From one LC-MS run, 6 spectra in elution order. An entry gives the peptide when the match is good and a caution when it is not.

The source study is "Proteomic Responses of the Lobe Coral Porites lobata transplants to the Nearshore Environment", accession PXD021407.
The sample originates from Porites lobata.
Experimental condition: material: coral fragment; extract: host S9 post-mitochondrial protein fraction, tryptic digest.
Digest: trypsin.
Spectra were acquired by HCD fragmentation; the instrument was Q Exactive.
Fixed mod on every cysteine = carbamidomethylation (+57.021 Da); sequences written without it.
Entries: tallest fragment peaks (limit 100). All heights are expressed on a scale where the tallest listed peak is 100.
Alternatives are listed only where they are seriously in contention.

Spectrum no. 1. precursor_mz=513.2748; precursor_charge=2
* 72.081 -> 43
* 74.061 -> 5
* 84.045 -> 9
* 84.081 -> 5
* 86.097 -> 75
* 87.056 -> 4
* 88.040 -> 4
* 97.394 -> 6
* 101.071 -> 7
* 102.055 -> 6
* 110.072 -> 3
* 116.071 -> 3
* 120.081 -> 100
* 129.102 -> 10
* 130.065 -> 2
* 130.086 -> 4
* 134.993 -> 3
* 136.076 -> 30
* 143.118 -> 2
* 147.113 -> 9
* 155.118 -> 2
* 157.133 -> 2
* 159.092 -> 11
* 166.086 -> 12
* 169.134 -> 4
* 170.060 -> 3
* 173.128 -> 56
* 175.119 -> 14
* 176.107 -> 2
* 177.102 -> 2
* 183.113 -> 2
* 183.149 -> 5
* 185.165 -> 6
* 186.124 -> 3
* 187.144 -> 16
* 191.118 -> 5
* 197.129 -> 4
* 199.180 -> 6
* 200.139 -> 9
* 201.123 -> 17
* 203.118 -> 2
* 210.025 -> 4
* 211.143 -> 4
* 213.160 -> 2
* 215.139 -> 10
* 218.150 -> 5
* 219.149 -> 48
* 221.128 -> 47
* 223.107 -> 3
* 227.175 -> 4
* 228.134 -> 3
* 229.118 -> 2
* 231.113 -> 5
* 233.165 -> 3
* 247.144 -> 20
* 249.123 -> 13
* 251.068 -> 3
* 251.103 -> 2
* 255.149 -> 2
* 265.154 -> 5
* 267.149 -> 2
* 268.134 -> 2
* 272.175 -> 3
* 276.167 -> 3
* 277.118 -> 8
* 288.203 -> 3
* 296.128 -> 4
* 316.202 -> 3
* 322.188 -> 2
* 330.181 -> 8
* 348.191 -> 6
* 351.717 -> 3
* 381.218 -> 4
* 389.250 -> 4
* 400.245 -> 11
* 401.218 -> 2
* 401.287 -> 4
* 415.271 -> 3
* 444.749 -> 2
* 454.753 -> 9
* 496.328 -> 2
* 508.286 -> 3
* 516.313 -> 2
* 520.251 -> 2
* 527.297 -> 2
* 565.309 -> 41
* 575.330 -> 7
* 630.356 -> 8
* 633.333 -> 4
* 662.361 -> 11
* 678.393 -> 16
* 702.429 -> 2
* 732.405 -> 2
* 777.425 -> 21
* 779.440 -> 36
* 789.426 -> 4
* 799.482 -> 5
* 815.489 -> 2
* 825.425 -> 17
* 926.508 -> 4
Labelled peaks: y1 (175.119), y2 (276.167), y3 (389.250), y4 (575.330), y5 (662.361), y6 (825.425), b2 (201.123), b2-18 (183.113), a2 (173.128), WLT internal (401.218), immonium T (74.061), immonium L/I (86.097), immonium Y (136.076), immonium W (159.092)
ID: SIYSWLTR
Match probability: 0.85
Backbone bonds with an ion: 6 of 7; Source protein: Proteasome subunit beta type-4 (PLOB_00016407, A0ABN8MPW9)

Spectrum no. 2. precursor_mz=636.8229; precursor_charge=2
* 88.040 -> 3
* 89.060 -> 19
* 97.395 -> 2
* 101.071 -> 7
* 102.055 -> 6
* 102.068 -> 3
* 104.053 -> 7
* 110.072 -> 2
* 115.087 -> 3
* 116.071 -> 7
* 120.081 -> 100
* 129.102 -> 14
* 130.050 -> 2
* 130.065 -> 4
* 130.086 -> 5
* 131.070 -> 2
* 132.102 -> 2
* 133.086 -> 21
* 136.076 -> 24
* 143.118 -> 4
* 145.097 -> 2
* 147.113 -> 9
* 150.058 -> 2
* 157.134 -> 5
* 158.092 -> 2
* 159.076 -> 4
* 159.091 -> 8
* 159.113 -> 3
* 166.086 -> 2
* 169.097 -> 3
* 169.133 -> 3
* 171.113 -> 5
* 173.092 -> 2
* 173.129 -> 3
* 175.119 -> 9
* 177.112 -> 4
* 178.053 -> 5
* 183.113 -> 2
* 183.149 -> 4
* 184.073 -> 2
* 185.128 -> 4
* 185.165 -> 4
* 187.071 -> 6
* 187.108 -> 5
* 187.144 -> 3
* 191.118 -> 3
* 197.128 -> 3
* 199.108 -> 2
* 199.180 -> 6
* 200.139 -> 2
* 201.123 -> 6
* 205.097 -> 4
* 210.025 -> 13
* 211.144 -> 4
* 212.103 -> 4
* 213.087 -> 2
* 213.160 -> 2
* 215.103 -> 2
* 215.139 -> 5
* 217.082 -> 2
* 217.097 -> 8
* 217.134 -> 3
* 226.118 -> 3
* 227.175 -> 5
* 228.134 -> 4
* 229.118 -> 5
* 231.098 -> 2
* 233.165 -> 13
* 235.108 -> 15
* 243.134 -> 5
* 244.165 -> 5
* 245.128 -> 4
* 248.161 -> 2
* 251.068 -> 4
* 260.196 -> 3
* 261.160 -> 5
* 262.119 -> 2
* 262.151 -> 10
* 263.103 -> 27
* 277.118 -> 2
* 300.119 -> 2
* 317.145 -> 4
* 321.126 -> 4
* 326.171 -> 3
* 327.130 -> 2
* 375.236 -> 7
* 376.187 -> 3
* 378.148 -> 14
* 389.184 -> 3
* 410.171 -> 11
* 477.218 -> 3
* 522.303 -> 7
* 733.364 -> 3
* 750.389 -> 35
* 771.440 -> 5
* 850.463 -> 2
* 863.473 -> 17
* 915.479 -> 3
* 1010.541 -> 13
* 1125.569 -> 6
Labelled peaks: y1 (175.119), y2 (262.151), y3 (375.236), y4 (522.303), y6 (750.389), y7 (863.473), y8 (1010.541), y9 (1125.569), b2 (263.103), b3 (410.171), y1-17 (158.092), y6-17 (733.364), a2 (235.108), DFL internal (376.187), immonium D (88.040), immonium F (120.081)
ID: FDFLNNFLSR
Match probability: 0.99
Backbone bonds with an ion: 8 of 9

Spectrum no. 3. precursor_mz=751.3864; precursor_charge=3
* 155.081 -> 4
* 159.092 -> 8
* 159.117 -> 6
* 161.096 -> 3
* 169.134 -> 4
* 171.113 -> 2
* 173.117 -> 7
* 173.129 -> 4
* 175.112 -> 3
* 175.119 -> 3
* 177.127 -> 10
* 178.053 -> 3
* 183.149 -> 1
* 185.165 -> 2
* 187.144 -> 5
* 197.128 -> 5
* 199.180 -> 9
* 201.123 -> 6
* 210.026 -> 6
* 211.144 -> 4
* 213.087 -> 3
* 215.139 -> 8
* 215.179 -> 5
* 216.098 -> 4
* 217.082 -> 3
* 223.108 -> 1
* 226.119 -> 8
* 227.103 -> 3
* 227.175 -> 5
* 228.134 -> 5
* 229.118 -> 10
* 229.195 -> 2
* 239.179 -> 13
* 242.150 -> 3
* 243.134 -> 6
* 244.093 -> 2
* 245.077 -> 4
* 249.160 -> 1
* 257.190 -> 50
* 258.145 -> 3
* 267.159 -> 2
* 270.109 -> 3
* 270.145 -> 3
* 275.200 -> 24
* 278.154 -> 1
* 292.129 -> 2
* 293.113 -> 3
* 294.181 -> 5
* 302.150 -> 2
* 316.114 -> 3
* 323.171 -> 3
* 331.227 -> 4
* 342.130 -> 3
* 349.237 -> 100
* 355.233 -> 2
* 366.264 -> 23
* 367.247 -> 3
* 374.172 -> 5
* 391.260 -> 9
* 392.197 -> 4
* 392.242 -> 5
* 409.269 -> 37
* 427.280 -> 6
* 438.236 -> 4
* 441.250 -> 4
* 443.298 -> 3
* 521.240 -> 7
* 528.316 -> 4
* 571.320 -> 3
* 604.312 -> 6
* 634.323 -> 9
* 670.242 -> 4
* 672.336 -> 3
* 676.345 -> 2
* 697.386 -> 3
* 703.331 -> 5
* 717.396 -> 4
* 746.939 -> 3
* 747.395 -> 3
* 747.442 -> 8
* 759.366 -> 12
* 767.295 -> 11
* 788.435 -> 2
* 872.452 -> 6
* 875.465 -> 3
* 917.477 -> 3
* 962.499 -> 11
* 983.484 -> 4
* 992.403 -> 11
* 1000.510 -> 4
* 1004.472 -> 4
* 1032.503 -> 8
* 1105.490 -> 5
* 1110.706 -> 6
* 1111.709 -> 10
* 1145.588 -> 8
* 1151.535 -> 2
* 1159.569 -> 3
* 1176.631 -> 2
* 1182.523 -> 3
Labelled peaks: y3 (438.236), y5 (672.336), y6 (759.366), y7 (872.452), y8 (1000.510), b2 (215.139), b6 (703.331), b9 (1004.472), b10 (1151.535), y2-17 (258.145), y8-17 (983.484), b2-18 (197.128), a2 (187.144)
ID: LTDPEFPFGFVQLSSFYQK at M+2
Match probability: 0.90
Backbone bonds with an ion: 9 of 18; Source protein: Sialate O-acetylesterase domain-containing protein (PLOB_00031542, A0ABN8NWM7)

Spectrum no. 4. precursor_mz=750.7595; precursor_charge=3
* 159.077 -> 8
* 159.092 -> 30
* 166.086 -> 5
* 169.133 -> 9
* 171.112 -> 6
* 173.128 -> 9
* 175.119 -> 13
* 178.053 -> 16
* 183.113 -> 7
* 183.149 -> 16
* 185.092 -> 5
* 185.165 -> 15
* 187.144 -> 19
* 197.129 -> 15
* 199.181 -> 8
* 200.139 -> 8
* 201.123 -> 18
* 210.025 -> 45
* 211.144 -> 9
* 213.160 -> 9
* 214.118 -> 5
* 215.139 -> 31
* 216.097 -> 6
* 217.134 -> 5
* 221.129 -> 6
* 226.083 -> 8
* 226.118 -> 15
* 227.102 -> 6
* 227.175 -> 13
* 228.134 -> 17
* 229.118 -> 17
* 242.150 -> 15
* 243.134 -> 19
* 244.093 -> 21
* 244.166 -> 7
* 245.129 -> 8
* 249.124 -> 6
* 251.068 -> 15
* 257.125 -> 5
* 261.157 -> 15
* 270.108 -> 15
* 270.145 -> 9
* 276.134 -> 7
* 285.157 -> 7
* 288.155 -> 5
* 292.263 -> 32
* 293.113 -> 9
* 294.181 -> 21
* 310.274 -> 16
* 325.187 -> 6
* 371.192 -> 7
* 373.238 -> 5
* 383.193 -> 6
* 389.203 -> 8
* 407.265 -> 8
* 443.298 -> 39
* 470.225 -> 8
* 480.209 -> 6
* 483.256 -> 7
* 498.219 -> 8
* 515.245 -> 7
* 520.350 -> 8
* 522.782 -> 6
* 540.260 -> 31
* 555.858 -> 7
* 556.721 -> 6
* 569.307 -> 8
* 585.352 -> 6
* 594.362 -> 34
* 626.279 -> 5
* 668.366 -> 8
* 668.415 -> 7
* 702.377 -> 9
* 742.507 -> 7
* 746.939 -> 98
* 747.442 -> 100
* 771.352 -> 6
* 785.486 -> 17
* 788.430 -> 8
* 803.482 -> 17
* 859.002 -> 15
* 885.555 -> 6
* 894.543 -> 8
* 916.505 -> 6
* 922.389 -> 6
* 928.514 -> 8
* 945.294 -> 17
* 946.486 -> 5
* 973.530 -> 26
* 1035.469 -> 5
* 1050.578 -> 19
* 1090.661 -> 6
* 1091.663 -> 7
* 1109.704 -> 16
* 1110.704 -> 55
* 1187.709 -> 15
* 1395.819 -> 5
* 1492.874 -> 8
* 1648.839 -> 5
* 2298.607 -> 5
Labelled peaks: y4 (443.298), y7 (702.377), y9 (916.505), y10 (973.530), y14 (1395.819), y15 (1492.874), y15^2+ (746.939), y16^2+ (803.482), b2 (159.077), b5 (515.245), y17-17^2+ (859.002), b3-18 (270.108), b5-17 (498.219), b6-17 (626.279), y15^2+ M+1 (747.442)
ID: GTENLQLPPVLLGTLGSDPAKK at M+2
Match probability: 0.90
Backbone bonds with an ion: 9 of 21; Source protein: Peptidase M20 dimerisation domain-containing protein (PLOB_00001864, A0ABN8Q3K1)

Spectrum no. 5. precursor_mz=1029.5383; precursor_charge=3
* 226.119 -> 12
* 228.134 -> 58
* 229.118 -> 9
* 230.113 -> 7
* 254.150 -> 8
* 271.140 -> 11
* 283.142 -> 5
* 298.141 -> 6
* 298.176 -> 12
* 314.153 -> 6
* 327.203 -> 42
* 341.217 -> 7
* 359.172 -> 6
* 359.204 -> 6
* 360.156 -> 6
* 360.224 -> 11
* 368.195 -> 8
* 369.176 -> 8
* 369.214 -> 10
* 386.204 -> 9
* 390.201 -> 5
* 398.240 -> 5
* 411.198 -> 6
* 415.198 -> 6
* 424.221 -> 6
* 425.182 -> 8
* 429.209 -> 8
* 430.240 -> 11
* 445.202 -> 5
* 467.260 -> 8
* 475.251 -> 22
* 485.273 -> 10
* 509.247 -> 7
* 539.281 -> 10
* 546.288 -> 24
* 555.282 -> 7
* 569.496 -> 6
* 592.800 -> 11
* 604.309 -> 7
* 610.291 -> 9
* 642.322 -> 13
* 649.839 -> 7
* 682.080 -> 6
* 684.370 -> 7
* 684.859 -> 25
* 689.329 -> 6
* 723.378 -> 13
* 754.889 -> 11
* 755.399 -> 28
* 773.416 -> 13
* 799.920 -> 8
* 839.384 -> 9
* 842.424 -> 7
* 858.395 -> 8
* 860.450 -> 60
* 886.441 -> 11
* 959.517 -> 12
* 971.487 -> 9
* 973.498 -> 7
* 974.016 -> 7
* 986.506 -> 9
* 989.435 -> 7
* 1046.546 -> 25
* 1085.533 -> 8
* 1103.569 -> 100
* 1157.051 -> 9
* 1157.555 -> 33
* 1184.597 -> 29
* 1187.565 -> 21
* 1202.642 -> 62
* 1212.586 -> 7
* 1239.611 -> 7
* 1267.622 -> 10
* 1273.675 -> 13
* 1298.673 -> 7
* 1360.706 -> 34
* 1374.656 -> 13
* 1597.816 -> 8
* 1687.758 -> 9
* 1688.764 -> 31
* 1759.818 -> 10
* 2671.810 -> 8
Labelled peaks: y3 (360.224), y4 (475.251), y5 (546.288), y7 (773.416), y8 (860.450), y9 (959.517), y10 (1046.546), y11 (1103.569), y12 (1202.642), y13 (1273.675), y14 (1360.706), b2 (228.134), b3 (327.203), b5 (485.273), b7 (684.370), b8 (755.399), b12 (1184.597), b17 (1597.816), y19-17^2+ (886.441), b5-18 (467.260), b6-17 (539.281), SAA internal (230.113), AAQ internal (271.140), QSAV internal (386.204)
ID: NLVSAAQASQDVLASAAQSAVGSVSNLADNVK at M+1
Match probability: 0.90
Backbone bonds with an ion: 18 of 31; Source protein: Talin-1 (PLOB_00042157, A0ABN8PF72)

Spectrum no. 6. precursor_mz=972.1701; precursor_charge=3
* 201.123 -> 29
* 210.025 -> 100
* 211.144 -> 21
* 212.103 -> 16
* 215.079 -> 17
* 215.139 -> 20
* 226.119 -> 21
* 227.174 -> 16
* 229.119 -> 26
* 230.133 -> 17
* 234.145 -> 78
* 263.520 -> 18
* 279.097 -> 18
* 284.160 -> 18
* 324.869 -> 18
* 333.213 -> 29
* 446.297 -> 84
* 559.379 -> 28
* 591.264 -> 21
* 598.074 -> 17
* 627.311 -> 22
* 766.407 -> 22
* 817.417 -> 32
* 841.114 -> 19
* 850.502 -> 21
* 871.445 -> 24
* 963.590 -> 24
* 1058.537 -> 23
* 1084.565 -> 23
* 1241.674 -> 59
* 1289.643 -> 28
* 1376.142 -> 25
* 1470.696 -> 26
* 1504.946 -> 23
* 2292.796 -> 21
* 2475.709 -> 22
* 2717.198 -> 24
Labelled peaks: y2 (234.145), y3 (333.213), y4 (446.297), y5 (559.379), y7 (850.502), y8 (963.590), y10 (1241.674), b10 (1058.537), y4-17^2+ (215.139)
ID: LGVTQDTTLEGSTQ[Deamidated]QLDYLQYLLVSK
Match probability: 0.40
Other candidates: LGVTQDTTLEGSTQQ[Deamidated]LDYLQYLLVSK (0.35); LGVTQDTTLEGSTQQLDYLQYLLVSK at M+1 (0.05)
A deamidated peptide is hard to tell from a heavier isotope of the unmodified one.
Source protein: TGF-beta propeptide domain-containing protein (PLOB_00000213, A0ABN8MPN3)